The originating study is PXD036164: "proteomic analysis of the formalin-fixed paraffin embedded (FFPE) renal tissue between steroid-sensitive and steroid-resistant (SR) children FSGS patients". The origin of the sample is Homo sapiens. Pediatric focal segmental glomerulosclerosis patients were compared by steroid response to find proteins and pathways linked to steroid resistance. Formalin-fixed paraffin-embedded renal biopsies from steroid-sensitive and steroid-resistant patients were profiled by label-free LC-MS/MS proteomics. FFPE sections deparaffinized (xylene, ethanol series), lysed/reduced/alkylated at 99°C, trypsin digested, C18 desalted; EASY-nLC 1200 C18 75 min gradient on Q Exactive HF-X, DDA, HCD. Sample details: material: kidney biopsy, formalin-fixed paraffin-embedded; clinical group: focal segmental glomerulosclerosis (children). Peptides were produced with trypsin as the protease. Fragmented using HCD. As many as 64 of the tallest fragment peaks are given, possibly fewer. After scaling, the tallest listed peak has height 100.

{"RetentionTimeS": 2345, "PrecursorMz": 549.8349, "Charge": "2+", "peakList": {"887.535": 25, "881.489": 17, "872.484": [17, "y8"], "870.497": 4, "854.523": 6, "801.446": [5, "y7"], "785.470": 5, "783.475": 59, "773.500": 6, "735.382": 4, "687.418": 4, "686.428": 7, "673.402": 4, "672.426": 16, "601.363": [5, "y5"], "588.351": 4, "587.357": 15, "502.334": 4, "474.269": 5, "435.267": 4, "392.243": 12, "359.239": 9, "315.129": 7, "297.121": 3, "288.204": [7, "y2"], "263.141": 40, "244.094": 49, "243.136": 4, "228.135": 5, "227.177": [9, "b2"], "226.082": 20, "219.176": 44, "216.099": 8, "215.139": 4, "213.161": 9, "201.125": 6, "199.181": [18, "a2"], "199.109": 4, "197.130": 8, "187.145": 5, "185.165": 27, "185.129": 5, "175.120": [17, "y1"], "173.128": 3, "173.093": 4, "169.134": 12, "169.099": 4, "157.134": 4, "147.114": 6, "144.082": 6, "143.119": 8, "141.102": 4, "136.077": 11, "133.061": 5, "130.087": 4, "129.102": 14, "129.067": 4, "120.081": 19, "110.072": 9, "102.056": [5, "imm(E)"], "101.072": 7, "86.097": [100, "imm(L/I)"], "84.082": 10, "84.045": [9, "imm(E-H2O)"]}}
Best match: LLAEAALELR, near certain, 99%
PTMs: none | Elemental formula: C49H87N13O15 | Calculated mass: 1097.6445 Da | Precursor mass error: +9.8 ppm | Explained intensity: 25% | Backbone bonds with an ion: 5 of 9 | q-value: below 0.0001 | Protein's organism: Homo sapiens